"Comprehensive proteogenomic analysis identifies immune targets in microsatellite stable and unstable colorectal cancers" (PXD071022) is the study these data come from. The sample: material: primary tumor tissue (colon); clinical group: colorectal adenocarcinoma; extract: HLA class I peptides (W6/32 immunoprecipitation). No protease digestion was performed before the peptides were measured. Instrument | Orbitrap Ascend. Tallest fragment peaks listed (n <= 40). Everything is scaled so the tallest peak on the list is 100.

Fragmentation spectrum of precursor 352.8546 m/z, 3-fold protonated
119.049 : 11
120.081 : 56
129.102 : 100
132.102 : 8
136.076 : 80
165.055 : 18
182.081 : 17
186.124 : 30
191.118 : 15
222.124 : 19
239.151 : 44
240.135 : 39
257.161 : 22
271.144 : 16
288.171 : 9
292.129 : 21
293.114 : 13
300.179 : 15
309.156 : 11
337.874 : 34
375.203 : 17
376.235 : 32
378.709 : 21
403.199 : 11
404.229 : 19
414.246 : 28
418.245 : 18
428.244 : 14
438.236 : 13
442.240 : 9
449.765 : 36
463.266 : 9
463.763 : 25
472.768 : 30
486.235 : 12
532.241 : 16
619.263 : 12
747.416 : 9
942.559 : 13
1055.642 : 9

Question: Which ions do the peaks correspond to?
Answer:
* 182.081 = y1 +Y
* 438.236 = y3 +KQ
* 186.124 = b2 +GK
* 257.161 = b3 +A
* 404.229 = b4 +F
* 747.416 = b7 +SQK
* 292.129 = y2-H2O
* 293.114 = y2-NH3
* 239.151 = b3-H2O
* 240.135 = b3-NH3
* 120.081 = b3-H2O 2+
* 376.235 = a4
* 136.076 = immonium Y

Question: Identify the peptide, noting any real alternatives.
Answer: GKAFSQKQY
Confidence: firm, 99%

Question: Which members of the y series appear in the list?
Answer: y1 and y3.

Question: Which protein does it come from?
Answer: Zinc finger protein OZF (ZNF146, Q15072), residues 50 to 58.

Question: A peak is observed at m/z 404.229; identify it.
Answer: That peak, m/z 404.229, is b4: the first 4 residues (GKAF), charge 1+.

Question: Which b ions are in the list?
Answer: b2, b3, b4 and b7.